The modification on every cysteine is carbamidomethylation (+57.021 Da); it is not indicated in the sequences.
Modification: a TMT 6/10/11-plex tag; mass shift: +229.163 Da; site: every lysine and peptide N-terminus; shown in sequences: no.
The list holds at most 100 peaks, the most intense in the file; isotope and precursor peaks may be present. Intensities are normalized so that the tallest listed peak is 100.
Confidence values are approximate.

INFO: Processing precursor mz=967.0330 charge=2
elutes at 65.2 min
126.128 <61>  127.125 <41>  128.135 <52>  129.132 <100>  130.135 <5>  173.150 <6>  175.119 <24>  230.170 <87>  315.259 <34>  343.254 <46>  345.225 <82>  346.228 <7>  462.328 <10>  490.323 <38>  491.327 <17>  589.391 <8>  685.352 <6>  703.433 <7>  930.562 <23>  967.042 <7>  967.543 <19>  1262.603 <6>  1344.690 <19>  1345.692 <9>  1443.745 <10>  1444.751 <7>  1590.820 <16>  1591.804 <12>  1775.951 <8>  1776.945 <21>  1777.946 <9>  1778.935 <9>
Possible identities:
- LFVGGLNVQTTNDGLR [high, 90%]
Calculated mass: 1932.0632 Da
Explained intensity: 88%
Cleavages seen: 7 of 15
Protein's organism: Danio rerio
Measured neutral mass: 1932.051 Da
Order not fixed by the main ion series: L6-N7, V8-D13, G14-L15
Explained peaks: 126.128 (reporter) | 127.125 (reporter) | 128.135 (reporter) | 129.132 (reporter) | 130.135 (reporter) | 175.119 (y1) | 230.170 (cleaved tag) | 315.259 (a1) | 343.254 (b1) | 345.225 (y3) | 346.228 (y3 M+1) | 462.328 (a2) | 490.323 (b2) | 491.327 (b2 M+1) | 589.391 (b3) | 703.433 (b5) | 930.562 (b7) | 967.042 (precursor²⁺) | 1344.690 (y13) | 1345.692 (y13 M+1) | 1443.745 (y14) | 1444.751 (y14 M+1) | 1590.820 (y15)

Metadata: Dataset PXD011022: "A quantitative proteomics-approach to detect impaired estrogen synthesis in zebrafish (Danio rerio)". Organism(s): Danio rerio. Sample conditions: material: testis; time: 21 days exposure. The protease used was trypsin. Analysis was carried out on Q Exactive.